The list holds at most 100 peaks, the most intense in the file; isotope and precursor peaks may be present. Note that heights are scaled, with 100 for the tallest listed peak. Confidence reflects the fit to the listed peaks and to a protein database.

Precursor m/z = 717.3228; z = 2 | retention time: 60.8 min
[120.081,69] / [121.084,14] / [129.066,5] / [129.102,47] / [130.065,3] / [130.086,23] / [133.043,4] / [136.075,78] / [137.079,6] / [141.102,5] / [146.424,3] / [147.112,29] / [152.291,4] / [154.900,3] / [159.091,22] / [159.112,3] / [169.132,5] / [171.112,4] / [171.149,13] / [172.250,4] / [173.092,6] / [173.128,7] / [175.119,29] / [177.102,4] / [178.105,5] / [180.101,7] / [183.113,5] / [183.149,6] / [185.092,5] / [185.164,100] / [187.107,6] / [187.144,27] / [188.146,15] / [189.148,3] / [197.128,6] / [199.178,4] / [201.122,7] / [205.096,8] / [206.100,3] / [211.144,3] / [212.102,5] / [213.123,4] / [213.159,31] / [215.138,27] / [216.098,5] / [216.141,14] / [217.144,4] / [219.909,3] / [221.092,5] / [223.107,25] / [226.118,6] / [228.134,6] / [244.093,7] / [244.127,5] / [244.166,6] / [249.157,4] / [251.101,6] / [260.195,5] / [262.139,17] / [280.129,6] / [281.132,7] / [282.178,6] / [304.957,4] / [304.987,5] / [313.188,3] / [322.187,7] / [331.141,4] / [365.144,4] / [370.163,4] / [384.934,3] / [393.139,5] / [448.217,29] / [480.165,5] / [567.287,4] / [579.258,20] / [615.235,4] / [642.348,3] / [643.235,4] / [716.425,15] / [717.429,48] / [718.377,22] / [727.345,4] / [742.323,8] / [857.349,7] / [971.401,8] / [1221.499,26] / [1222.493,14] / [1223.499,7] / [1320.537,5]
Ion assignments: 147.112 (y1), 262.139 (y2), 448.217 (y3), 579.258 (y4), 742.323 (y5), 857.349 (y6), 971.401 (y7), 1221.499 (y9), 1320.537 (y10), 213.159 (b2), 129.102 (y1-H2O), 130.086 (y1-NH3), 244.127 (y2-H2O), 282.178 (b3-H2O), 185.164 (a2), 159.112 (int VS-CO), 187.107 (int VS), 223.107 (int SY-CO), 251.101 (int SY), 365.144 (int SYN), 393.139 (int YND), 136.075 (Imm-Y), 159.091 (Imm-W), 137.079 (Imm-Y isotope), 1222.493 (y9 isotope), 1223.499 (y9 2nd isotope)
Ranking:
* IVSYNDYMWDK: very high, 99%
Chemical formula: C66H92N14O20S
Monoisotopic mass: 1432.6333 Da
Intensity explained: 50%
Backbone bonds with an ion: 9 of 10
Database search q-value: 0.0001
Taxon: Mus musculus
Observed mass: 1432.631 Da
Order taken from the database: S3-Y4

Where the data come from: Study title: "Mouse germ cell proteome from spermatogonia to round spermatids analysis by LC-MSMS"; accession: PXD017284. The sample was obtained from Mus musculus. Sample details: material: male germ cells; fraction: fraction 3. The proteins had been digested by trypsin. Fragmentation by HCD; spectra measured on Q Exactive HF.